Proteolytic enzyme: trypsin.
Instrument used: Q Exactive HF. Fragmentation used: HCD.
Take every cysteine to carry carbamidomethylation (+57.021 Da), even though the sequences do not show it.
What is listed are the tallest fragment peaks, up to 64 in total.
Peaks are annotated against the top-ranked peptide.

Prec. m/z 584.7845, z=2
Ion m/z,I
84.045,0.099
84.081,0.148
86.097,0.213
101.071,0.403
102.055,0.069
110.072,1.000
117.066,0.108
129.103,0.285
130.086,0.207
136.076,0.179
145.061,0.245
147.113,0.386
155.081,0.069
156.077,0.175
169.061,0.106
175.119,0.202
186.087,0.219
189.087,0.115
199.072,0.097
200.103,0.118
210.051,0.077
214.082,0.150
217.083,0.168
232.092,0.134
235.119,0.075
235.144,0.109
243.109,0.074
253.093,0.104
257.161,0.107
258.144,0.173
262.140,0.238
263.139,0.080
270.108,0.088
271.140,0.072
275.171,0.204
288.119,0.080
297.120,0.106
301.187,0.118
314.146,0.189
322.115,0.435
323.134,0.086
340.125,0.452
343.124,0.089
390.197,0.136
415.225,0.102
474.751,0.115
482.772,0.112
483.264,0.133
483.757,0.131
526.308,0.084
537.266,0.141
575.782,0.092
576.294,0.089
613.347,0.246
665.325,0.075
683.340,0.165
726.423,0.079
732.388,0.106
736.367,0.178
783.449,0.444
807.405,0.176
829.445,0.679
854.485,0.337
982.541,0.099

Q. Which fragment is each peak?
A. y1+ = 147.113; y2+ = 262.140; y5+ = 576.294; y7+ = 732.388; y8+ = 829.445; y8++ = 415.225; y9++ = 483.757; b3+ = 340.125; y1-H2O+ = 129.103; y1-NH3+ = 130.086; y9-H2O++ = 474.751; b3-H2O+ = 322.115; p-H2O++ = 575.782; int GVN = 271.140; imm K-NH3 = 84.081; imm L/I = 86.097; imm H = 110.072

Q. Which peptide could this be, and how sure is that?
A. SDHPGVNSLDK
Chance of being right: 99%
Likely co-fragmented peptide: SGSEAAQFDQK/2 at m/z 584.27, with b2+ = 145.061; b3+ = 232.092; y2+ = 275.171; y3+ = 390.197; y4+ = 537.266; y5+ = 665.325; y6+ = 736.367; y7+ = 807.405